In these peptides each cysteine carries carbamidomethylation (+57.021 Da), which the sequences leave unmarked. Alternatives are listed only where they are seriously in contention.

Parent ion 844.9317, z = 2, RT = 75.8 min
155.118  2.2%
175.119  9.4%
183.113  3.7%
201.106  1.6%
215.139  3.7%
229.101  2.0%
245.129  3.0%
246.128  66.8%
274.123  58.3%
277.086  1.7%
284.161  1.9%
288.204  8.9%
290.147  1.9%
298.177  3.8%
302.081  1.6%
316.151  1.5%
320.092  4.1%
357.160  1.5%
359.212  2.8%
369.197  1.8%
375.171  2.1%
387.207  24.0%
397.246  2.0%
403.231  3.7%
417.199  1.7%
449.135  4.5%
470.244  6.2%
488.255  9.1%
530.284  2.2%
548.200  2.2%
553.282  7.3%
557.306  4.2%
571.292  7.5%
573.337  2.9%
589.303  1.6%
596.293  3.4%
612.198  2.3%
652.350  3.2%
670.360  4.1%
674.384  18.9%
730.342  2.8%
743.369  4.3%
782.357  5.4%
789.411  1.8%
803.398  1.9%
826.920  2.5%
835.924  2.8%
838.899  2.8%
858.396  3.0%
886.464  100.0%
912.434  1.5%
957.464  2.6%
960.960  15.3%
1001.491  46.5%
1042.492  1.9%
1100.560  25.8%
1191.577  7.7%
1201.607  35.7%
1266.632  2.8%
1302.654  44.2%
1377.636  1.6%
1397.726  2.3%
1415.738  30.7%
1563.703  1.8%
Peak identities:
  175.119 y1
  290.147 y2
  403.231 y3
  573.337 y5
  674.384 y6
  789.411 y7
  886.464 y8
  1001.491 y9
  1100.560 y10
  1201.607 y11
  1302.654 y12
  1415.738 y13
  274.123 b2
  387.207 b3
  488.255 b4
  589.303 b5
  803.398 b7
  1397.726 y13-H2O
  369.197 b3-H2O
  470.244 b4-H2O
  571.292 b5-H2O
  670.360 b6-H2O
  246.128 a2
  359.212 a3
  835.924 parent-H2O^2
  215.139 internal LT
  316.151 internal TVD
  417.199 internal TTVD
Candidate sequences:
1. CILTTVDPDTGIIDR, probability 99%
Chemical formula: C71H121N19O26S
Monoisotopic mass: 1687.8451 Da
Mass error: +2.2 ppm
Matched intensity: 80%
Measured neutral mass: 1687.849 Da
Further peaks fit a co-eluting peptide: DGM[+15.9949]EYPFIGEGEPHVDGEPGDLR, 3+, precursor 844.71. Ions: y2 288.204, b3 320.092, b4 449.135, y5 557.306, b5 612.198, y7 743.369, y8 858.396, y9 957.464, y11 1191.577, y13 1377.636, y15 1563.703

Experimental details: Sample origin: Cricetulus griseus. Sample details: strain: CHO-K1GS (non-antibody producing); material: cell pellet; medium: CD FortiCHO with 4 mM L-glutamine; treatment: cycloheximide before harvest; dose: 100 µg/ml for 5 min; time: 96 h (exponential phase). The protease used was trypsin. The fragmentation method was HCD, and the measurements were made on Orbitrap Eclipse.